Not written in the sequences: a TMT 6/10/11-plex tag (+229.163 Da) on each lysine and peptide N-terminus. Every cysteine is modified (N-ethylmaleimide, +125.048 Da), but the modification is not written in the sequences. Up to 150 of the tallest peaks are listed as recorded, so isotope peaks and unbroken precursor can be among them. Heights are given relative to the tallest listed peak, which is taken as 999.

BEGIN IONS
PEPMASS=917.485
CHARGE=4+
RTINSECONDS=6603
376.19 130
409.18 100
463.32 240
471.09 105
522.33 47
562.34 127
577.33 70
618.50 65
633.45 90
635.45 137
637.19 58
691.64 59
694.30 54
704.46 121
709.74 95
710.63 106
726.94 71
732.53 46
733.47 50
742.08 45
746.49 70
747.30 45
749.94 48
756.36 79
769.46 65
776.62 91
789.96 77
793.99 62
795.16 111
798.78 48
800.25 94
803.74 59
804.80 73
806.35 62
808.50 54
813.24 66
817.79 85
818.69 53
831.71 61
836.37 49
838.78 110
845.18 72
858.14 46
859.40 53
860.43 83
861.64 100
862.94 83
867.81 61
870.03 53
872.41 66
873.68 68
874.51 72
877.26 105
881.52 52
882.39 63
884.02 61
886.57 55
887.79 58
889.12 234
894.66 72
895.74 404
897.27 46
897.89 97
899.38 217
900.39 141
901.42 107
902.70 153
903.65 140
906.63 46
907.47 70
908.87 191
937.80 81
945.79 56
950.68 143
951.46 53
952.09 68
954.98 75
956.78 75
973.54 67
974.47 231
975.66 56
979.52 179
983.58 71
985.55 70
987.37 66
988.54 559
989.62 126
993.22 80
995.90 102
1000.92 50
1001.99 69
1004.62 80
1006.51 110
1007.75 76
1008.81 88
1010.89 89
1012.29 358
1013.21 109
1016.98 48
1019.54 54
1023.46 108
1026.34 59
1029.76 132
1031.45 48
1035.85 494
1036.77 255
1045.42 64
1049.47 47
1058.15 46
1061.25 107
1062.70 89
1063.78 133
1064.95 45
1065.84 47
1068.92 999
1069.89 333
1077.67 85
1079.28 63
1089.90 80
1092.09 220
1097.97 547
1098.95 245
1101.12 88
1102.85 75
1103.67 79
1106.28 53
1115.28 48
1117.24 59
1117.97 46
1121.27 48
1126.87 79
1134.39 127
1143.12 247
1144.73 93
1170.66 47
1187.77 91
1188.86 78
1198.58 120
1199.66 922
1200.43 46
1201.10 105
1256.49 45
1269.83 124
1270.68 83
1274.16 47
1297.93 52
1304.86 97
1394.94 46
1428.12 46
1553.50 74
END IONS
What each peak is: no ion series assigned
Proposed peptide: no peptide assigned
Observed mass: 3665.911 Da

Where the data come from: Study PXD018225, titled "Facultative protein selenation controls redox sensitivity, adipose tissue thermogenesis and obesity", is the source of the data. Source organism: Mus musculus. The peptides result from digestion with trypsin. Fragment spectra were generated by CID and measured on LTQ Orbitrap Velos. Fragments were measured at unit resolution, so match them within 0.5 m/z.